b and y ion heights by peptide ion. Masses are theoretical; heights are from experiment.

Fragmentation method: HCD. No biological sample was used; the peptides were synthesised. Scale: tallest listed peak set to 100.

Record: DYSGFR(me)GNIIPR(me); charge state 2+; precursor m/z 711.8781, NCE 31
189.135:8[y1] 279.098:4[b2] 286.187:13[y2] 399.271:4[y3] 512.355:1[y4] 512.746:3[b9^2] 529.317:1[y9^2] 572.833:2[y10^2] 654.365:100[y11^2] 683.420:18[y6]
740.336:3[b6] 911.401:5[b8] 1024.485:11[b9] 1137.569:24[b10] 1234.621:3[b11]

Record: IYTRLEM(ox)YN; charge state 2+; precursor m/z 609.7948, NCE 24
133.061:32[y1] 277.155:37[b2] 296.124:48[y2] 443.159:34[y3] 462.236:41[b7^2] 543.768:54[b8^2] 776.430:34[b6] 923.466:100[b7] 942.435:80[y7] 1086.529:80[b8]
1105.498:52[y8]

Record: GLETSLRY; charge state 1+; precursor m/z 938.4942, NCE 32
171.113:28[b2] 300.155:18[b3] 338.182:13[y2] 401.203:17[b4] 451.266:16[y3] 488.235:23[b5] 538.298:20[y4] 601.319:12[b6] 639.346:100[y5] 757.420:63[b7]

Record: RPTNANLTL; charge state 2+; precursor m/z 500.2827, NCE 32
132.102:24[y1] 233.150:38[y2] 254.161:5[b2] 270.648:3[b5^2] 327.670:9[b6^2] 355.209:2[b3] 384.212:9[b7^2] 434.735:9[b8^2] 469.252:14[b4] 540.289:22[b5]
654.332:100[b6] 767.416:60[b7] 868.464:21[b8]

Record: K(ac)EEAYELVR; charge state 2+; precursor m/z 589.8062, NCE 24
175.119:9[y1] 274.187:9[y2] 300.155:50[b2] 387.271:11[y3] 429.198:23[b3] 500.235:13[b4] 516.314:15[y4] 663.298:5[b5] 679.377:33[y5] 750.414:36[y6]
792.341:4[b6] 879.457:100[y7] 905.425:3[b7] 1004.494:2[b8] 1008.500:21[y8]

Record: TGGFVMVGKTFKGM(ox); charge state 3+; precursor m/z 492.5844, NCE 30
159.076:68[b2] 216.098:19[b3] 363.166:7[b4] 392.705:9[y7^2] 442.239:16[y8^2] 462.235:8[b5] 507.759:46[y9^2] 557.293:51[y10^2] 563.292:9[b11^2] 593.275:4[b6]
599.286:27[y5] 627.339:17[b12^2] 630.828:25[y11^2] 655.850:30[b13^2] 659.338:63[y12^2] 687.849:100[y13^2] 727.381:12[y6] 784.402:84[y7] 883.471:45[y8] 1014.511:32[y9]
1113.579:5[y10]

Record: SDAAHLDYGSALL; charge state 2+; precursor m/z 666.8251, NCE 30
132.102:26[y1] 203.066:5[b2] 245.186:61[y2] 274.103:3[b3] 316.223:2[y3] 345.140:1[b4] 437.190:4[b8^2] 465.701:5[b9^2] 482.199:20[b5] 509.217:15[b10^2]
544.736:12[b11^2] 595.283:26[b6] 710.310:28[b7] 873.374:25[b8] 930.395:24[b9] 988.510:1[y9] 1017.427:38[b10] 1088.464:100[b11] 1201.548:18[b12]

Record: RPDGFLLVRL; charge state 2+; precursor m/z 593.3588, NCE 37
254.161:28[b2] 288.203:7[y2] 369.188:72[b3] 387.271:4[y3] 400.227:4[b7^2] 426.210:3[b4] 500.355:7[y4] 515.308:6[y9^2] 527.811:26[b9^2] 573.278:17[b5]
613.440:9[y5] 686.362:53[b6] 760.508:4[y6] 799.446:64[b7] 817.529:100[y7] 898.515:29[b8] 932.556:27[y8] 1029.609:51[y9]

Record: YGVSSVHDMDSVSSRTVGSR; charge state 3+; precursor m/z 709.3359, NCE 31
175.119:12[y1] 221.092:19[b2] 320.160:6[b3] 407.193:5[b4] 425.230:2[y8^2] 474.765:3[y9^2] 494.225:5[b5] 518.281:36[y10^2] 519.289:3[y5] 575.794:6[y11^2]
641.314:30[y12^2] 698.828:42[y13^2] 730.352:5[b7] 767.357:100[y14^2] 804.360:2[b15^2] 816.892:27[y15^2] 845.379:3[b8] 860.408:41[y16^2] 903.924:77[y17^2] 904.418:45[b17^2]
953.458:9[y18^2] 976.444:3[b19^2] 981.969:9[y19^2] 1035.554:5[y10] 1091.446:5[b10]

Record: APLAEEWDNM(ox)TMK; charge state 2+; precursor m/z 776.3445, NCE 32
147.113:16[y1] 169.097:100[b2] 278.153:12[y2] 282.181:86[b3] 353.218:39[b4] 379.201:14[y3] 471.196:1[y7^2] 482.261:16[b5] 526.236:8[y4] 611.304:12[b6]
635.758:1[y10^2] 640.279:28[y5] 740.826:27[y12^2] 755.306:24[y6] 797.383:3[b7] 912.410:3[b8] 941.386:36[y7] 1026.453:2[b9] 1070.428:28[y8] 1173.488:1[b10]
1199.471:34[y9] 1270.508:45[y10] 1383.592:20[y11]

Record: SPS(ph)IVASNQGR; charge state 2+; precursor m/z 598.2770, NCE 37
175.119:22[y1] 185.092:27[b2] 232.140:4[y2] 352.090:7[b3] 360.199:5[y3] 474.242:11[y4] 561.274:37[y5] 632.311:100[y6] 731.379:87[y7] 844.464:23[y8]
1011.462:4[y9]

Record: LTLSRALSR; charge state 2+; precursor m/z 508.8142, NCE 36
175.119:100[y1] 215.139:82[b2] 262.151:9[y2] 375.235:18[y3] 401.748:18[y7^2] 446.272:45[y4] 452.272:27[y8^2] 571.356:18[b5] 642.393:9[b6] 755.477:18[b7]
842.509:45[b8]

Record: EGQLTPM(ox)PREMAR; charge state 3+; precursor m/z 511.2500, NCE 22
315.130:4[b3] 428.214:1[b4] 453.718:1[y7^2] 502.244:100[y8^2] 552.768:47[y9^2] 609.310:29[y10^2] 673.339:3[y11^2] 701.850:2[y12^2]